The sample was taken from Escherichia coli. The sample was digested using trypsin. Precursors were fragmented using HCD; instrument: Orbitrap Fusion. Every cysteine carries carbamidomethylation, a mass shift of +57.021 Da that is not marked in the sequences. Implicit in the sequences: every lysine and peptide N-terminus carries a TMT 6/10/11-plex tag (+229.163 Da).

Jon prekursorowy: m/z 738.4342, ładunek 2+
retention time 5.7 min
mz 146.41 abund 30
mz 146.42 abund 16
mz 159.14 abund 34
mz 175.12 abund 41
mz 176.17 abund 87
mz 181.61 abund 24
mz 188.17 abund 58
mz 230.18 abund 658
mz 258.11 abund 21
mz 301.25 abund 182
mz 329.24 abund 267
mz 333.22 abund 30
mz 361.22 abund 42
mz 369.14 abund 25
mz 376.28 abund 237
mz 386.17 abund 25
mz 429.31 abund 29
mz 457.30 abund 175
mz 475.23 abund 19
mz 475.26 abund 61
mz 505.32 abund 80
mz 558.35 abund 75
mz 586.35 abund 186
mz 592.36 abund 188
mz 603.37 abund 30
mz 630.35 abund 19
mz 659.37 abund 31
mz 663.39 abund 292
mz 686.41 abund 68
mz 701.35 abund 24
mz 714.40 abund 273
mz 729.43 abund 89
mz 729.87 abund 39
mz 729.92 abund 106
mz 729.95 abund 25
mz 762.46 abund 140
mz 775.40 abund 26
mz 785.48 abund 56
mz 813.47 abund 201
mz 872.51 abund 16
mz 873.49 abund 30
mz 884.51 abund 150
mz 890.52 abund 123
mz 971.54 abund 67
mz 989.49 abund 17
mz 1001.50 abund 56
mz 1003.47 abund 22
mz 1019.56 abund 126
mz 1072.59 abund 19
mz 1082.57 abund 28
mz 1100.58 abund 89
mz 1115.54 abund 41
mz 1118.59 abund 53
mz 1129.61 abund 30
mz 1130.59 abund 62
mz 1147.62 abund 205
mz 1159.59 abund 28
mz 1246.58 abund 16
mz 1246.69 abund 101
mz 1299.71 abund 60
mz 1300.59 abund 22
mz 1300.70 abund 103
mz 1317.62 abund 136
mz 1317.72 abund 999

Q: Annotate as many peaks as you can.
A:
376.28  y1 +K
505.32  y2 +E
592.36  y3 +S
663.39  y4 +A
762.46  y5 +V
890.52  y6 +Q
1019.56  y7 +E
1147.62  y8 +Q
329.24  b1 +V
457.30  b2 +Q
586.35  b3 +E
714.40  b4 +Q
813.47  b5 +V
884.51  b6 +A
971.54  b7 +S
1100.58  b8 +E
872.51  y6-18
873.49  y6-17
1129.61  y8-18
1130.59  y8-17
1082.57  b8-18
301.25  a1
429.31  a2
558.35  a3
686.41  a4
785.48  a5
1072.59  a8
729.43  prec-18^2
729.92  prec-17^2
258.11  int QE
386.17  int QEQ

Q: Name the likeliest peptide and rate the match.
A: VQEQVASEK, confident, 99%

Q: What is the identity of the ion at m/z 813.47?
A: The identity of the m/z 813.47 peak is b5: the first 5 residues (VQEQV), charge 1+.

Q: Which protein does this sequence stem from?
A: Phosphoenolpyruvate-protein phosphotransferase (ptsI, P08839), residues 242 to 250.

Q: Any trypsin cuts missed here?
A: Count: 0.

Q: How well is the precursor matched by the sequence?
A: The error is +9.6 ppm, given a calculated m/z of 738.4271.